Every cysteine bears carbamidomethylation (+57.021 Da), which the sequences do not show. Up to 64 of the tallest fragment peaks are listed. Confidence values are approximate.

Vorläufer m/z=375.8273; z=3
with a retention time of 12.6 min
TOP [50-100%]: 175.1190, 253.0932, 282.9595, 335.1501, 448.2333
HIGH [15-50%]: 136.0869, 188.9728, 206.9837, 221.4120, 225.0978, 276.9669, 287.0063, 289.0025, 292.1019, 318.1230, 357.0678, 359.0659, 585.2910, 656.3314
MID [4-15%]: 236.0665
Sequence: DHGCAHICR
ID confidence: 99%
Modified residues: only the fixed ones | Molecular formula: C43H68N18O14S2 | Calculated mass: 1124.4604 Da | Precursor error: -0.3 ppm | Explained intensity: 55% | Bonds covered: 6 of 8 | From protein: Signal peptide, CUB and EGF-like domain-containing protein 1 (SCUBE1, F6RWH6) | Location: 170-178
Peak labels: 175.1190 y1+; 335.1501 y2+; 448.2333 y3+; 585.2910 y4+; 656.3314 y5+; 253.0932 b2+; 318.1230 y2-NH3+; 292.1019 b3-H2O+; 225.0978 a2+

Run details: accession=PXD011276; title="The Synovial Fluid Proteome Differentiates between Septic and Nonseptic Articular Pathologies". Species: Equus caballus. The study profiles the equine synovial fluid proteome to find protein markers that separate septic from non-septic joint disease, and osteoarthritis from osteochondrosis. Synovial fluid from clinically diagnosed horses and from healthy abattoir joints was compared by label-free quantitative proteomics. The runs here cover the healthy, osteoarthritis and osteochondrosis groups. Conditions of this sample: material: synovial fluid; health: osteoarthritis; extract: ProteoMiner low-abundance protein enrichment, on-bead tryptic digest. Proteins were proteolysed with trypsin. The data come from Q Exactive.